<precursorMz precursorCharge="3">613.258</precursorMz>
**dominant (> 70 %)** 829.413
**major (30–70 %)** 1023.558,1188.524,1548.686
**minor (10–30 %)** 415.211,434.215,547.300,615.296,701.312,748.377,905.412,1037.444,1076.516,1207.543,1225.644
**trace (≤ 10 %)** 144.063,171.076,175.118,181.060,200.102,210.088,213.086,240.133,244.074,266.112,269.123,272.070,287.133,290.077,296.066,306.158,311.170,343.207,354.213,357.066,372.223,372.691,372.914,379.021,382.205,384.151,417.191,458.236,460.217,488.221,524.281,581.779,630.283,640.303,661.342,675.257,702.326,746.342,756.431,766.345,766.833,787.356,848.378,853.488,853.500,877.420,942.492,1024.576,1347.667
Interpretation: EC[+57.0215]GPDNKC[+57.0215]ESNLQMR
Match confidence: confident
PTMs: carbamidomethylation on C2 and carbamidomethylation on C8
Monoisotopic mass: 1836.7553 Da
Explained intensity: 23%
Bond coverage: 11 of 14
Protein: Integrin alpha-3 (ITGA3, P26006)
Observed mass: 1836.752 Da
Matched peaks: 175.118 (y1), 272.070 (b2-H2O), 290.077 (b2), 306.158 (y2), 384.151 (internal GPDN), 417.191 (y3-NH3), 434.215 (y3), 547.300 (y4), 640.303 (y10++), 661.342 (y5), 746.342 (y12++), 748.377 (y6), 766.345 (y13-NH3++), 877.420 (y7), 1037.444 (y8), 1548.686 (y13)

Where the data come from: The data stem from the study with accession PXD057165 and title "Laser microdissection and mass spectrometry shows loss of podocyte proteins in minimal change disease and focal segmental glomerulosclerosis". Material from Homo sapiens was analysed. Observational proteomic study comparing podocyte proteins in laser-microdissected glomeruli from kidney biopsies of adults with minimal change disease and primary focal segmental glomerulosclerosis against membranous nephropathy (proteinuric control) and time-zero kidney transplant biopsies (nonproteinuric control). Each case was processed and analysed separately by label-free LC-MS/MS. Conditions of this sample: material: kidney glomeruli (laser-microdissected, FFPE biopsy); clinical group: control (time zero kidney transplant). For digestion, trypsin was used. Spectra from Q Exactive.